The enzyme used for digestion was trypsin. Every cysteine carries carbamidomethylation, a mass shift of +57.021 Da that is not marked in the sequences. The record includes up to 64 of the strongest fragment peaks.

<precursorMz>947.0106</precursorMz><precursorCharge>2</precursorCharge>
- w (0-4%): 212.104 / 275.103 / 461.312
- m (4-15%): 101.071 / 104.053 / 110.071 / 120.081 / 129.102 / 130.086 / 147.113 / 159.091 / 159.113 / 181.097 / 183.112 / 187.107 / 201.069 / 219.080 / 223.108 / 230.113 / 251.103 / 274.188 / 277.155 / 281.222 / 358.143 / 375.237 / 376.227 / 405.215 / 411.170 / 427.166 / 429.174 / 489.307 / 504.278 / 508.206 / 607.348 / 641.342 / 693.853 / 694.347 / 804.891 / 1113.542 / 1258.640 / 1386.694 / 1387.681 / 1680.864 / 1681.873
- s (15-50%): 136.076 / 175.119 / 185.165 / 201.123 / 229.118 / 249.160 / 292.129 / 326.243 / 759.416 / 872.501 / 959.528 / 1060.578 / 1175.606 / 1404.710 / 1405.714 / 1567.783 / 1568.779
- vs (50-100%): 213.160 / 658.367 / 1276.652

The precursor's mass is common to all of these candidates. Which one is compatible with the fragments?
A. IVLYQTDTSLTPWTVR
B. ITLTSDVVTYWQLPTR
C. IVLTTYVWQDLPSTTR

IVLYQTDTSLTPWTVR, choice A. Totals of matched b and y ions: 16 for A, 1 for B and 5 for C.

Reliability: 99%
Fragment assignments: 101.071 (imm(Q)), 136.076 (imm(Y)), 159.091 (imm(W)), 175.119 (y1), 183.112 (int(SL-H2O)), 185.165 (a2), 201.123 (int(SL)), 212.104 (int(QT-H2O)), 213.160 (b2), 230.113 (int(QT)), 249.160 (int(LY-CO)), 274.188 (y2), 277.155 (int(LY)), 292.129 (int(YQ)), 326.243 (b3), 375.237 (y3), 405.215 (int(LYQ)), 461.312 (a4), 489.307 (b4), 504.278 (int(VLYQ)), 508.206 (int(YQTD)), 641.342 (y5-NH3), 658.367 (y5), 693.853 (y12-H2O 2+), 694.347 (y12-NH3 2+), 759.416 (y6), 872.501 (y7), 959.528 (y8), 1060.578 (y9), 1175.606 (y10), 1258.640 (y11-H2O), 1276.652 (y11), 1386.694 (y12-H2O), 1387.681 (y12-NH3), 1404.710 (y12), 1405.714 (y12 13C), 1567.783 (y13), 1568.779 (y13 13C), 1680.864 (y14), 1681.873 (y14 13C)